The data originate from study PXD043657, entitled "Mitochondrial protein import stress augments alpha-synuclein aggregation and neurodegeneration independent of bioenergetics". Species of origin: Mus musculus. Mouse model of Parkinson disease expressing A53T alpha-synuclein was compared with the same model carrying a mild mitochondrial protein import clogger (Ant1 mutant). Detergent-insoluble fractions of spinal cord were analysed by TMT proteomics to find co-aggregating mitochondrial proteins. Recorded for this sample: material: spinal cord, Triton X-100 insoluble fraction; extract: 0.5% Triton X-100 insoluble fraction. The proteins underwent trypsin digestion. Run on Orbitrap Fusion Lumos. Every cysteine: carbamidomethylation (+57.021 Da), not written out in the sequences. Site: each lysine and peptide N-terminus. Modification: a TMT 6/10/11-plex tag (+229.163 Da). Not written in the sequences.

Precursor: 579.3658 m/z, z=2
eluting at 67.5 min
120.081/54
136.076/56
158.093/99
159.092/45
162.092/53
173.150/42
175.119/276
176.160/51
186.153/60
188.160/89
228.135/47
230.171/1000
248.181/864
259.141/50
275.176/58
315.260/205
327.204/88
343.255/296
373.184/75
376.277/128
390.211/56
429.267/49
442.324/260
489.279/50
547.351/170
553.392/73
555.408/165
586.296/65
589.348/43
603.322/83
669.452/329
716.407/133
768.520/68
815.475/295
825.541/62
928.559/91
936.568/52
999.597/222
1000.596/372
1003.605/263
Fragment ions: 175.119: y(1), 390.211: y(4), 489.279: y(5), 603.322: y(6), 716.407: y(7), 815.475: y(8), 343.255: b(1), 442.324: b(2), 555.408: b(3), 669.452: b(4), 768.520: b(5), 825.541: b(6), 158.093: y(1)-17, 259.141: y(2)-17, 373.184: y(4)-17, 586.296: y(6)-17, 315.260: a(1), 327.204: int. VIN, 230.171: cleaved tag
Interpretation: IVINVGGTR
Conf.: very strong, 99%
Calculated mass: 1156.7131 Da | Precursor error: +3.4 ppm | Intensity explained: 56% | Bonds covered: 7 of 8 | Species: Mus musculus